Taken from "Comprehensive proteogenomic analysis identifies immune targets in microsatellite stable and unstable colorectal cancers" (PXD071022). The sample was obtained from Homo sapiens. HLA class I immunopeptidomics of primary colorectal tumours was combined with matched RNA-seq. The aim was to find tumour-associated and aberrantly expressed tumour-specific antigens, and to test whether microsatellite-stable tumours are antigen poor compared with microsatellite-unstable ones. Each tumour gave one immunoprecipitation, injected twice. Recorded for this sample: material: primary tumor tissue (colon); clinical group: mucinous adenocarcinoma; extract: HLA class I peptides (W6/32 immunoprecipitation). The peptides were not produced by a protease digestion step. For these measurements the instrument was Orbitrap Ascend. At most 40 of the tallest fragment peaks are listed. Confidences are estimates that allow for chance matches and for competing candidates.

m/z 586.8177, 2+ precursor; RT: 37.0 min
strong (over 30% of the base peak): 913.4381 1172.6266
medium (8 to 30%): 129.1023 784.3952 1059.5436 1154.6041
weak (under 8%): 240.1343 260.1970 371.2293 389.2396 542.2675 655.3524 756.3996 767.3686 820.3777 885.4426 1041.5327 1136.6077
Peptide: RQQEIEEKL - 0.99
Formula: C49H85N15O18; Monoisotopic mass: 1171.6197 Da; Precursor mass error: +1.0 ppm; Matched intensity: 81%; Bond coverage: 5 of 8; Species: Homo sapiens; Residues the ladder does not order: R1-E4
Peak assignments: {"y(2) +KL": 260.20, "y(3) +E": 389.24, "b(4)": 542.27, "b(5) +I": 655.35, "b(6) +E": 784.40, "b(7) +E": 913.44, "b(8) +K": 1041.53, "y(3)-H2O": 371.23, "b(6)-NH3": 767.37, "a(6)": 756.40, "a(7)": 885.44, "p": 1172.63}